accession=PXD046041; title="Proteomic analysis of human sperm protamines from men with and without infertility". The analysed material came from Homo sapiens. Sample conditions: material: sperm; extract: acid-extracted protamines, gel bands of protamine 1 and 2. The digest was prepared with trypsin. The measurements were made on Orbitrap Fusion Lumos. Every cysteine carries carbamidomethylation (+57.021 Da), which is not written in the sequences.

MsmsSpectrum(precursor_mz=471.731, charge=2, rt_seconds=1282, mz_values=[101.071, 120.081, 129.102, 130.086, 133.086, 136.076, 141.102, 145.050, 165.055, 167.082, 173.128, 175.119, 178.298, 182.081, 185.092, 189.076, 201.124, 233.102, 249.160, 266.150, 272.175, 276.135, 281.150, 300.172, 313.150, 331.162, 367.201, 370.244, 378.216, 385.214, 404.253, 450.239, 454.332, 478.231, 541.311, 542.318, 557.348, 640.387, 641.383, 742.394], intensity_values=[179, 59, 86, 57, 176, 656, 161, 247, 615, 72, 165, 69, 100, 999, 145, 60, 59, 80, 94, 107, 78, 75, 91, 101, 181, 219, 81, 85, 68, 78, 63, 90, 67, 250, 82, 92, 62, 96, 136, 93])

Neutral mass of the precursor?
Subtract 1.00728 from the m/z and multiply the result by 2: 941.447 Da.

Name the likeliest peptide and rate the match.
TTQFPSVY
Chance of being right: 0.98

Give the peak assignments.
- 101.07: imm Q
- 120.08: imm F
- 136.08: imm Y
- 182.08: y1
- 185.09: b2-18
- 276.14: internal QF
- 281.15: y2
- 313.15: b3-18
- 331.16: b3
- 478.23: b4

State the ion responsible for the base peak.
It is y1 at m/z 182.081: the last residue (Y), charge 1+.